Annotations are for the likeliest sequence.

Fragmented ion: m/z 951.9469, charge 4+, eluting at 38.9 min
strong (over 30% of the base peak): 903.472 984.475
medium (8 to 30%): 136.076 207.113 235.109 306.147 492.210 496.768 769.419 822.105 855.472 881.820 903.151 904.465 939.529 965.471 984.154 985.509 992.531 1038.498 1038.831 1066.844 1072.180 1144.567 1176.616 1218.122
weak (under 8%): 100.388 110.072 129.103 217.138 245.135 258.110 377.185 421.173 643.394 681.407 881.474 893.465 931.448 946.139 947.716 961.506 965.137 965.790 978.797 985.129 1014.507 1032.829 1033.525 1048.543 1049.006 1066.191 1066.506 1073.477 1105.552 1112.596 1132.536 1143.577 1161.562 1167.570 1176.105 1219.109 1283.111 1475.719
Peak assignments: nothing assigned
Top candidate: not identified
Neutral mass: 3803.758 Da

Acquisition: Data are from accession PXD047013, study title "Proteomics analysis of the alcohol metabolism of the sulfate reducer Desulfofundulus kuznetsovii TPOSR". Material from Desulfofundulus sp. TPOSR was analysed. Recorded for this sample: strain: TPOSR (DSM 110707); genome: GCF_011393055.1; material: cells; treatment: lactate (20 mM) as electron donor; time: mid-exponential phase. The enzyme used for digestion was trypsin. Spectra were recorded on Orbitrap Exploris 480 using HCD fragmentation.